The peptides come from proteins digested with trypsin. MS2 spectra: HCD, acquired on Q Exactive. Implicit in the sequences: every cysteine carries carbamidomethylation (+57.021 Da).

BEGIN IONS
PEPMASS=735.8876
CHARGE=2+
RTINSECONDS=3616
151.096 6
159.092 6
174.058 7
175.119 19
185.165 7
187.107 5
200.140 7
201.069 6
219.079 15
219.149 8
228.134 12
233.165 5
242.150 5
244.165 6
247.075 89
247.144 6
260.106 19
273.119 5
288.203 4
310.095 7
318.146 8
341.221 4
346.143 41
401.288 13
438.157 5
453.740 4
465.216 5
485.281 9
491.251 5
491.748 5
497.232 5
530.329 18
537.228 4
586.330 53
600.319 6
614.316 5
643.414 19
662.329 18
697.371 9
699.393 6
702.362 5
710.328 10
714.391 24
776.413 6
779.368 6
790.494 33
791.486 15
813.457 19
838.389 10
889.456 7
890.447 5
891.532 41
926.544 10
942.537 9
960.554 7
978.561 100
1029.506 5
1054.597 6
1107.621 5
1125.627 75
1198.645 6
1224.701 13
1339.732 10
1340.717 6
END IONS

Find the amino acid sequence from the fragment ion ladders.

With a charge of 2+, the precursor at m/z 735.8876 amounts to 1469.761 Da as a neutral molecule.

y ladder as read from the C-terminus, with water plus a proton (19.018) as the base:
y1 175.119: +156.101 = R
y2 288.203: +113.084 = L/I
y3 401.288: +113.085 = L/I
y4 530.329: +129.041 = E
y5 643.414: +113.085 = L/I
y7 891.532: +248.118 = a gap, perhaps F + T
y8 978.561: +87.029 = S
y9 1125.627: +147.066 = F
y10 1224.701: +99.074 = V
y11 1339.732: +115.031 = D
How far from the last y ion to MH+? 131.04 = M

The b ladder begins at 1.007 (a proton) and is read from the N-terminus:
b2 247.075: +246.068 = a gap, perhaps D + M
b3 346.143: +99.068 = V

Reading, N- to C-terminus: MDVFS[248.118 Da]LELLR (unresolved stretches are given as masses). L stands for leucine or isoleucine, which have the same mass.

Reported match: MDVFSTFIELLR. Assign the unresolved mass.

248.118: TF, 248.116 by calculation
Calculated mass 1469.759 Da; observed 1469.761 Da.

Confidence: firm, 99%
Ions assigned: y1+ 175.119; a2+ 219.079; VF-CO internal 219.149; b2+ 247.075; VF internal 247.144; y2+ 288.203; a3+ 318.146; b3+ 346.143; y3+ 401.288; TFIE internal 491.251; y4+ 530.329; y5+ 643.414; y7+ 891.532; y8-H2O+ 960.554; y8+ 978.561; y9-H2O+ 1107.621; y9+ 1125.627; y10+ 1224.701; y11+ 1339.732